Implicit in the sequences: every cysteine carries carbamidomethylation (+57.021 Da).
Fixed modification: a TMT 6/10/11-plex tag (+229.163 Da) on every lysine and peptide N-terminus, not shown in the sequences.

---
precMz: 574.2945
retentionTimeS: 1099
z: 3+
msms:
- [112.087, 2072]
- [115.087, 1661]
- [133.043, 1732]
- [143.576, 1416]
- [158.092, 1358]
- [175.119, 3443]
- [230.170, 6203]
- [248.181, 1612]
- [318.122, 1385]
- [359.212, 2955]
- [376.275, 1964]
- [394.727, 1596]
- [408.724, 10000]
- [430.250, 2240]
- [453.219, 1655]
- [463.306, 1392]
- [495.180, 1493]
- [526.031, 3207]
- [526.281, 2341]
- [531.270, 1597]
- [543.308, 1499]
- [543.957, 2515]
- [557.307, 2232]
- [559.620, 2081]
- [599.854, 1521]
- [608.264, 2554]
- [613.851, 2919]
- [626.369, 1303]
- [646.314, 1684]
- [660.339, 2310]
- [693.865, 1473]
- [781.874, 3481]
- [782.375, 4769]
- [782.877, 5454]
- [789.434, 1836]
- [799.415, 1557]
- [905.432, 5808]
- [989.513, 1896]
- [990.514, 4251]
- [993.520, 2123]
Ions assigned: 175.119 (y1+) | 495.180 (y3+) | 608.264 (y4+) | 905.432 (y7+) | 453.219 (y7++) | 531.270 (y8++) | 646.314 (y10++) | 430.250 (b2+) | 660.339 (b4+) | 408.724 (b5++) | 557.307 (b8++) | 613.851 (b9++) | 693.865 (b10++) | 158.092 (y1-NH3+) | 318.122 (y2-NH3+) | 799.415 (b5-NH3+) | 112.087 (imm. R-NH3) | 133.043 (imm. C(cam)) | 230.170 (tag ion)
Top candidate: AETERPSIICCR
Estimated probability: 0.99
Lower-ranked matches: none close
Modified residues: only the fixed ones | Calculated mass: 1719.8599 Da | Precursor mass error: +1.0 ppm | Backbone bonds with an ion: 7 of 11 | Source protein: Transketolase (tkt, A0A6P1ZK50) | Protein positions: 236-247 | Measured neutral mass: 1719.862 Da | Stretches of unproven order: A1-E2, T3-E4, P6-I8

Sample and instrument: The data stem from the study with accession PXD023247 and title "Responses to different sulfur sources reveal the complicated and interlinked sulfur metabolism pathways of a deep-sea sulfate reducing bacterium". Source species: Oceanidesulfovibrio marinus. The sample: run type: fraction series; strain: CS1; material: cells. Proteins were cut into peptides with trypsin. Instrument and fragmentation method: Q Exactive Plus, HCD.